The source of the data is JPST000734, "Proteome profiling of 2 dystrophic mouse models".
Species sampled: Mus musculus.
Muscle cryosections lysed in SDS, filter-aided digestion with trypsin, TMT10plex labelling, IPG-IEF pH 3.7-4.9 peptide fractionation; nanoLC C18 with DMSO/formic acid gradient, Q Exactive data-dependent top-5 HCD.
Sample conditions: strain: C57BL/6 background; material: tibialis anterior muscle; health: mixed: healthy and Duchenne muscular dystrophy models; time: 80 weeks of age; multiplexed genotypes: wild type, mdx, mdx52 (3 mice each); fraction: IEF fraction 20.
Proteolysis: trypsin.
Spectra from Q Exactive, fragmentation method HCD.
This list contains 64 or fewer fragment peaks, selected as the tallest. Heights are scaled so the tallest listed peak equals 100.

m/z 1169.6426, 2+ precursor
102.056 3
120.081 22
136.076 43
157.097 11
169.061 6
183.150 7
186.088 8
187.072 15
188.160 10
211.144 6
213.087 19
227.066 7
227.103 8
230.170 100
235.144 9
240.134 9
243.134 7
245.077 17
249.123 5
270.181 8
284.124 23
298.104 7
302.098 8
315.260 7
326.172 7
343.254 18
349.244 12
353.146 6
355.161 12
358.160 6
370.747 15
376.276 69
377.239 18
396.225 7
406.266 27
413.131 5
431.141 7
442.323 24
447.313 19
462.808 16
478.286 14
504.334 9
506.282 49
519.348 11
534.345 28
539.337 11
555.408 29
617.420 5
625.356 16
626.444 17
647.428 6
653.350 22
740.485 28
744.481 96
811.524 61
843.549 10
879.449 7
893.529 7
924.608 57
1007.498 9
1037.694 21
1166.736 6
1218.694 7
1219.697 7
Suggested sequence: (+229.16)-FEFPEQLPLDEFLQK(+229.16)
Probability correct: 99%
Precursor error: +1.9 ppm | Backbone bonds with an ion: 10 of 14 | Protein: Ubiquitin carboxyl-terminal hydrolase 7 (Usp7, Q6A4J8) | Protein's organism: Mus musculus | Stretches of unproven order: P4-E5, P8-D10, E11-F12
Assignments:
102.056 3 immonium E
120.081 22 immonium F
136.076 43 ?
157.097 11 ?
169.061 6 ?
183.150 7 ?
186.088 8 ?
187.072 15 ?
188.160 10 ?
211.144 6 ?
213.087 19 ?
227.066 7 ?
227.103 8 ?
230.170 100 intact tag
235.144 9 ?
240.134 9 ?
243.134 7 ?
245.077 17 ?
249.123 5 ?
270.181 8 ?
284.124 23 ?
298.104 7 ?
302.098 8 ?
315.260 7 ?
326.172 7 int. PLD
343.254 18 ?
349.244 12 a1+
353.146 6 ?
355.161 12 int. PEQ
358.160 6 int. LDE
370.747 15 ?
376.276 69 y1+
377.239 18 b1+
396.225 7 ?
406.266 27 ?
413.131 5 ?
431.141 7 ?
442.323 24 ?
447.313 19 ?
462.808 16 ?
478.286 14 a2+
504.334 9 y2+
506.282 49 b2+
519.348 11 ?
534.345 28 ?
539.337 11 ?
555.408 29 ?
617.420 5 y3+
625.356 16 a3+
626.444 17 ?
647.428 6 ?
653.350 22 b3+
740.485 28 ?
744.481 96 ?
811.524 61 ?
843.549 10 ?
879.449 7 b5+
893.529 7 y5+
924.608 57 ?
1007.498 9 b6+
1037.694 21 ?
1166.736 6 ?
1218.694 7 y8+
1219.697 7 y8+ isotope